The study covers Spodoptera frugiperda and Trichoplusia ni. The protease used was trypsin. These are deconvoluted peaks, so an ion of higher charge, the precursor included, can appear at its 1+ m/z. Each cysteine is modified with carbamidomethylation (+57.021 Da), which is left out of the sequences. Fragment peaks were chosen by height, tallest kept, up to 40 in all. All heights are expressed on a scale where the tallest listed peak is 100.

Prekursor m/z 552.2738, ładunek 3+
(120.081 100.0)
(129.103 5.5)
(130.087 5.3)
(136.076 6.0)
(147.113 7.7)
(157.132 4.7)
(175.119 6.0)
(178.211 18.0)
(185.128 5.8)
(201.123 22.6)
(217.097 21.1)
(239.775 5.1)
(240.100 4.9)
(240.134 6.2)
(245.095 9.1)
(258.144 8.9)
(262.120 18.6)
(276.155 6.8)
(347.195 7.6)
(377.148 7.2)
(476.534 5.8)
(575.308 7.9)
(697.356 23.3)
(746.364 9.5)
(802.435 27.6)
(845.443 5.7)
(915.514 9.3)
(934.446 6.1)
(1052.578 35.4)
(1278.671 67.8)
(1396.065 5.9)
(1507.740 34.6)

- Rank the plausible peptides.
  FNDPEHINIDLAEK (99%)

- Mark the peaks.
  147.113 -> y1; 276.155 -> y2; 347.195 -> y3; 575.308 -> y5; 802.435 -> y7; 915.514 -> y8; 1052.578 -> y9; 1278.671 -> y11; 697.356 -> y12^2; 1507.740 -> y13; 262.120 -> b2; 377.148 -> b3; 129.103 -> y1-18; 130.087 -> y1-17; 258.144 -> y2-18; 245.095 -> b2-17; 185.128 -> int(LA); 120.081 -> immonium F

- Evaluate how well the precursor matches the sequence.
  m/z calculated: 552.2739. Resulting error: -0.2 ppm.

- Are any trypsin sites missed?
  Zero missed sites.

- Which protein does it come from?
  Zinc transporter foi-like (LOC113500116, A0A7E5W7W5, Trichoplusia ni), residues 38 to 51.

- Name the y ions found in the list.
  y1, y2, y3, y5, y7, y8, y9, y11, y12 and y13.